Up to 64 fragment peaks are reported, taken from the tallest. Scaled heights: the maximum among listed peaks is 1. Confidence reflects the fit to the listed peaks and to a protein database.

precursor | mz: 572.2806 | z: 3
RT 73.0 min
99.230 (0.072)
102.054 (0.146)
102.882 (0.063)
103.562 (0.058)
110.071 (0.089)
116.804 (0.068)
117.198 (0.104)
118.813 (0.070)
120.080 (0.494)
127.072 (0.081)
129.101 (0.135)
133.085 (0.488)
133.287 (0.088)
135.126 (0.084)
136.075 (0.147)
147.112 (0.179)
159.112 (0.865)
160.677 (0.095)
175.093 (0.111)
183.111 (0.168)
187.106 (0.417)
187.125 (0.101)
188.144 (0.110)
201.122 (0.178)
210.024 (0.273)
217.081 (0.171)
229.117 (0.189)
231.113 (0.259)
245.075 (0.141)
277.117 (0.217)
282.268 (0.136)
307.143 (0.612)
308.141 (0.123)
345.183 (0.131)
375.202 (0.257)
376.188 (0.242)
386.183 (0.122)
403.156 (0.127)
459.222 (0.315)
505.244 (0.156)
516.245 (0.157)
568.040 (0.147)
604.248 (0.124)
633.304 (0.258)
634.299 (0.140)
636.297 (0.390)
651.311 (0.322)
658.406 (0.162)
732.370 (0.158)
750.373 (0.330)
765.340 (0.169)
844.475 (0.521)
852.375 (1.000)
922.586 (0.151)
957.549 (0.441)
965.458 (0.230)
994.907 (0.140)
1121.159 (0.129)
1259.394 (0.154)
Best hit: QFVFEVISEDTIC(cam)K
Confidence: confident, 99%
Mods: carbamidomethylation on C13
Formula: C77H119N17O25S
Calculated monoisotopic mass: 1713.8284 Da
Mass error: -4.9 ppm
Intensity explained: 39%
From protein: Hydrogenase maturation factor HypA (hypA, Q6M0H0)
Taxon: Methanococcus maripaludis
Precursor neutral mass: 1713.820 Da
Residues the ladder does not order: Q1-V3, F4-E5, D10-I12
Assignments: y7 = 852.375, y2 = 307.143, Imm-F = 120.080, y5 = 636.297, b6 = 750.373, b5 = 651.311, b5-H2O = 633.304, b3 = 375.202, int VFE = 376.188, y8 = 965.458, y1 = 147.112, y6 = 765.340, b6-H2O = 732.370, b4-NH3 = 505.244, Imm-E = 102.054, y1-H2O = 129.101

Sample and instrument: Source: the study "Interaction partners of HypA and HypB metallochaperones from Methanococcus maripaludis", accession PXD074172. Sampled organism(s): Methanococcus maripaludis. Conditions of this sample: material: Strep-Tactin affinity-purified protein complexes. Digestion of the proteins employed trypsin. Instrument of acquisition: Orbitrap Fusion Lumos.